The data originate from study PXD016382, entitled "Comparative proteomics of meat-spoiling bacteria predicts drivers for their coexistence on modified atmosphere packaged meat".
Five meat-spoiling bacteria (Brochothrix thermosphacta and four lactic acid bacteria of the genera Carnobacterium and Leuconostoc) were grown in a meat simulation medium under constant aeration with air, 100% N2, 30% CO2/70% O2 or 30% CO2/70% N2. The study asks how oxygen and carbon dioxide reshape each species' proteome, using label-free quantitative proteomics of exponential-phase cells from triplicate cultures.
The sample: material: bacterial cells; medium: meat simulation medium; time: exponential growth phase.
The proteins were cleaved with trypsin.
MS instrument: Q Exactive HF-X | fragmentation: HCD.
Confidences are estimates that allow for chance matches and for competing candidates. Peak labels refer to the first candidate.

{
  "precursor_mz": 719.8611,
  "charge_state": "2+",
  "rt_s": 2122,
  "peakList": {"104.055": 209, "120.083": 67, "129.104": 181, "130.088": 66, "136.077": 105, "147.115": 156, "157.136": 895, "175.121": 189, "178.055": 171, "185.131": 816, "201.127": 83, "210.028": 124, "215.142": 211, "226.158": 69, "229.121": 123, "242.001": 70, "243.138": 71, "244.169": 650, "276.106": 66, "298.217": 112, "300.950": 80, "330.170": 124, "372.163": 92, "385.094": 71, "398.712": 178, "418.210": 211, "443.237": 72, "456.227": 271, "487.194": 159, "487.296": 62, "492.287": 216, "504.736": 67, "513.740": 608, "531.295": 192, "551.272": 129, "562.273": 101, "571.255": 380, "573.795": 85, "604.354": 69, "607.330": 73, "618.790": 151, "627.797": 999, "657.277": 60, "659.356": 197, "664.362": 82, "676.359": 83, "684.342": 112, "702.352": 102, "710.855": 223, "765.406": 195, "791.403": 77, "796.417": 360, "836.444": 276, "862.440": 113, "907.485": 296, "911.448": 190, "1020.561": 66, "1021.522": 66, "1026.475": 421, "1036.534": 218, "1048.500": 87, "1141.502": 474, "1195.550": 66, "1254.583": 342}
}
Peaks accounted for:
| m/z | ion |
|---|---|
| 175.121 | y1+ +R |
| 418.210 | y3+ +NE |
| 531.295 | y4+ +I |
| 659.356 | y5+ +Q |
| 796.417 | y6+ +H |
| 398.712 | y6++ |
| 911.448 | y7+ +D |
| 456.227 | y7++ |
| 1026.475 | y8+ +N[Deamidated] |
| 513.740 | y8++ |
| 1141.502 | y9+ +D |
| 571.255 | y9++ |
| 1254.583 | y10+ +L |
| 627.797 | y10++ |
| 684.342 | y11++ +I |
| 185.131 | b2+ +AI |
| 298.217 | b3+ +L |
| 504.736 | y8-H2O++ |
| 618.790 | y10-H2O++ |
| 157.136 | a2+ |
| 710.855 | precursor-H2O++ |
| 201.127 | internal-LD-CO |
| 229.121 | internal-LD |
Top candidate: AILDN[Deamidated]DHQINER
ID confidence: secure, 99%
Molecular formula: C59H95N19O23 | Calculated monoisotopic mass: 1437.6848 Da | Precursor error: +15.9 ppm | Backbone bonds with an ion: 10 of 11 | Neutral mass: 1437.708 Da | Residues whose order the peaks leave open: N10-E11